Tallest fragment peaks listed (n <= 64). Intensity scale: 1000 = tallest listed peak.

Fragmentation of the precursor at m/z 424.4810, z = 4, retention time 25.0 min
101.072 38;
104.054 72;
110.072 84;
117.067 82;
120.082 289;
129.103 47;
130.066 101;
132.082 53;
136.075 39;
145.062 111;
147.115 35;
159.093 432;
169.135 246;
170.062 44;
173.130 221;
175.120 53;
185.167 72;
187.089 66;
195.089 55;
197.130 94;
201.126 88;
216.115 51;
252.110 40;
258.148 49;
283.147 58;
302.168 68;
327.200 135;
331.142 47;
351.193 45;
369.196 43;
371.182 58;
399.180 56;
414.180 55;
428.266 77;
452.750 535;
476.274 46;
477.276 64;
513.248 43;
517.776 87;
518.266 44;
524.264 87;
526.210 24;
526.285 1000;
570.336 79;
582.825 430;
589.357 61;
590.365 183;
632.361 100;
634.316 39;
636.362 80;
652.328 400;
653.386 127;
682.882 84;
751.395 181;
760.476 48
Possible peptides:
1. SGWTVIFGGHPGARPR, very high
PTMs: none | Molecular formula: C77H115N25O19 | Theoretical neutral mass: 1693.8801 Da | Share of listed intensity explained: 64% | Cleavages seen: 9 of 15 | Source protein: Sulfite reductase, assimilatory-type (C3Y92_10065, A0A4V0YQU8) | Location: 152-167 | Observed mass: 1693.895 Da | Residues whose order the peaks leave open: S1-G2, G8-H10, P11-A13, R14-P15
Fragment matches:
110.07,imm(H)
117.07,a2
120.08,imm(F)
145.06,b2
159.09,imm(W)
173.13,internal TV-CO
175.12,y1
195.09,internal GH
201.13,internal TV
252.11,internal GGH
302.17,y9^3+
327.20,y6^2+
331.14,b3
351.19,y10^3+
399.18,internal FGGH
414.18,b4-H2O
452.75,y9^2+
513.25,b5-H2O
517.78,y10-NH3^2+
526.29,y10^2+
582.83,y11^2+
632.36,y12^2+
634.32,b13^2+
636.36,y6-NH3
653.39,y6
682.88,y13^2+

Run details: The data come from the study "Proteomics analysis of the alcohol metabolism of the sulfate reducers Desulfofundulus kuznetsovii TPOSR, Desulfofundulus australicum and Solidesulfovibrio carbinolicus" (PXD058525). Digestion protease: trypsin. Which instrument and fragmentation? Orbitrap Exploris 480 and HCD.